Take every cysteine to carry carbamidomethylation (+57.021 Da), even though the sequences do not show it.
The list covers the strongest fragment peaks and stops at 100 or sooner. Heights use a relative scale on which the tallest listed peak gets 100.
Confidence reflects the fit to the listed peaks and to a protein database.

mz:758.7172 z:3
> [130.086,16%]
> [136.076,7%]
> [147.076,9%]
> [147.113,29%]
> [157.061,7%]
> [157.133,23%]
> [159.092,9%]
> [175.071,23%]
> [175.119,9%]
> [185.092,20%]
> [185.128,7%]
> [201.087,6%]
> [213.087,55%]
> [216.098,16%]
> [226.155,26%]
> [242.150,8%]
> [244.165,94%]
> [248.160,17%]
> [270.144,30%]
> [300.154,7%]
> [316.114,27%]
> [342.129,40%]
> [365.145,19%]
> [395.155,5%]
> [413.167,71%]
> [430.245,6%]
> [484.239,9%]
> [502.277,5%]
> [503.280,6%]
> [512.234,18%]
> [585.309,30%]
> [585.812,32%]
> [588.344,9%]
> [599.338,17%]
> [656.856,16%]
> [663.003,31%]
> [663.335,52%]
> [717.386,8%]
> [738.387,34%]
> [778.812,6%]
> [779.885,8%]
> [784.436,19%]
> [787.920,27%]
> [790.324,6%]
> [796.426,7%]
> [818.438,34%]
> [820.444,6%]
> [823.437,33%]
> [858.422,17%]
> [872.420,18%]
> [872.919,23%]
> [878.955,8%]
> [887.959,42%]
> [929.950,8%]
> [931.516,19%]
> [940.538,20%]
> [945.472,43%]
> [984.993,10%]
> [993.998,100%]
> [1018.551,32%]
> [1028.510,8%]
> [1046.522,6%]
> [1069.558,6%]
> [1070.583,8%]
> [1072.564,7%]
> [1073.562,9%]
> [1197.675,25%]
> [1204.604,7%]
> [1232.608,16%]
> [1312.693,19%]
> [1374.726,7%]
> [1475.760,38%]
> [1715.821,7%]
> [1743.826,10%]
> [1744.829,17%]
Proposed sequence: SSLPDEAVYDKERPGVTWPK
Conf.: 0.99
PTMs: none
Chemical formula: C102H156N26O33
Precursor mass error: -1.3 ppm
Share of listed intensity explained: 68%
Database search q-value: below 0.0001
Protein: Serine hydroxymethyltransferase (KK1_036495, A0A151RHY4)
Protein's organism: Cajanus cajan
Neutral mass: 2273.130 Da
Order not fixed by the main ion series: K11-E12, P14-T17
Explained peaks: y1+ 147.113 | y2+ 244.165 | y3+ 430.245 | y7+ 784.436 | y8+ 940.538 | y10+ 1197.675 | y10++ 599.338 | y11+ 1312.693 | y11++ 656.856 | y12+ 1475.760 | y12++ 738.387 | y13++ 787.920 | y14++ 823.437 | y15++ 887.959 | y16++ 945.472 | y17++ 993.998 | y17+++ 663.003 | b2+ 175.071 | y1-NH3+ 130.086 | y2-H2O+ 226.155 | y15-H2O++ 878.955 | y17-H2O++ 984.993 | b2-H2O+ 157.061 | b3-H2O+ 270.144 | a2+ 147.076 | internal PD-CO 185.092 | internal EA 201.087 | internal PD 213.087 | internal EAV 300.154 | internal DEA 316.114 | internal PDE 342.129 | internal PDEA 413.167 | internal PDEAV 512.234 | imm. Y 136.076 | imm. W 159.092 | y17+++ isotope 663.335

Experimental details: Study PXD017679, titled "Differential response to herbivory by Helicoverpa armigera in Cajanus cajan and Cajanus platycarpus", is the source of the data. Taxonomy: Cajanus cajan. The sample: material: leaf. Cleaved with trypsin. Spectrometer: Q Exactive HF.